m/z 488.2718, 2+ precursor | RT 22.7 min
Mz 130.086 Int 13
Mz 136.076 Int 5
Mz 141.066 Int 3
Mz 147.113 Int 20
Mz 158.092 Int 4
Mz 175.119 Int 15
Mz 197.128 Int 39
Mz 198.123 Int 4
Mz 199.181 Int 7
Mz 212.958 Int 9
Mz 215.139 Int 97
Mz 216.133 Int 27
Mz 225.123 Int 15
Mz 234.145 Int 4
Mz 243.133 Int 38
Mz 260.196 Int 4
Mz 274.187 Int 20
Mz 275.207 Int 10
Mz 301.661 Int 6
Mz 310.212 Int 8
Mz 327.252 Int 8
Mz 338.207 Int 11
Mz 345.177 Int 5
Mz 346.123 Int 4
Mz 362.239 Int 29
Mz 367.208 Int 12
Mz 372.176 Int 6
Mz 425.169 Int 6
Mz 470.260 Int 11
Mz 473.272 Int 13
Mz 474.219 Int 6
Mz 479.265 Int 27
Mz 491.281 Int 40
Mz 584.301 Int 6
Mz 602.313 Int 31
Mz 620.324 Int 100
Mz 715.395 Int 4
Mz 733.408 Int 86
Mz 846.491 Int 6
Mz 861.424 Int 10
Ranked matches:
1) ELIEESKK, 99%
PTMs: none
Molecular formula: C42H74N10O16
Calculated monoisotopic mass: 974.5284 Da
Precursor mass error: +0.6 ppm
Explained intensity: 79%
Bonds covered: 7 of 7
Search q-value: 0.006
Source protein: G-patch domain and KOW motifs-containing protein (Gpkow, Q56A08)
Position in protein: 107-114
Observed mass: 974.529 Da
Assigned peaks: 130.086 y1-NH3, 147.113 y1, 198.123 SK-H2O internal, 215.139 a2, 216.133 SK internal, 225.123 b2-H2O, 243.133 b2, 275.207 y2, 301.661 y5-H2O²⁺, 338.207 b3-H2O, 345.177 ESK internal, 346.123 EES internal, 362.239 y3, 367.208 y6²⁺, 372.176 IEE internal, 473.272 y4-H2O, 474.219 EESK internal, 479.265 p-H2O²⁺, 491.281 y4, 602.313 y5-H2O, 620.324 y5, 715.395 y6-H2O, 733.408 y6, 846.491 y7

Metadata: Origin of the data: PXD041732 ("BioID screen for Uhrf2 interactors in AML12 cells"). Sample: Mus musculus. Proteins were cut into peptides with trypsin. The peptides were measured on Q Exactive HF.